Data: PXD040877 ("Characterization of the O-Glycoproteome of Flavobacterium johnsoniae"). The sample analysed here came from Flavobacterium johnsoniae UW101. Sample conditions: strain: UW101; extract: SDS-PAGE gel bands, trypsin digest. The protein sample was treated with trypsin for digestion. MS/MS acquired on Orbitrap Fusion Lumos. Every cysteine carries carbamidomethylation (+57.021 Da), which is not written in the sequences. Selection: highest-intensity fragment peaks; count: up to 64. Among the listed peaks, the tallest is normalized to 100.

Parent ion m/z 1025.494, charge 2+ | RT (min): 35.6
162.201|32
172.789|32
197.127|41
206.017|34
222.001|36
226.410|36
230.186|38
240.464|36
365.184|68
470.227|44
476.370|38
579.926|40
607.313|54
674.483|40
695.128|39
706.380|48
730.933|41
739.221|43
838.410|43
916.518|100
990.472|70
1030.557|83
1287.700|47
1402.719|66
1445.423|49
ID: TGDTLCDEKNPIVLESMK (0.90)
Formula: C85H144N22O32S2
Theoretical neutral mass: 2048.9758 Da
Backbone bonds with an ion: 8 of 17
Source protein: Elongation factor G (fusA, A5FMY3)
Residues: 404-421
Residues whose order the peaks leave open: T1-T4, L5-C6, E8-K9, P11-I12, L14-E15, S16-K18
Peak labels:
162.201|32 unassigned
172.789|32 unassigned
197.127|41 unassigned
206.017|34 unassigned
222.001|36 unassigned
226.410|36 unassigned
230.186|38 unassigned
240.464|36 unassigned
365.184|68 y3
470.227|44 b5-H2O
476.370|38 unassigned
579.926|40 unassigned
607.313|54 y5
674.483|40 unassigned
695.128|39 unassigned
706.380|48 y6
730.933|41 unassigned
739.221|43 unassigned
838.410|43 y14²⁺
916.518|100 y8
990.472|70 unassigned
1030.557|83 y9
1287.700|47 y11
1402.719|66 y12
1445.423|49 unassigned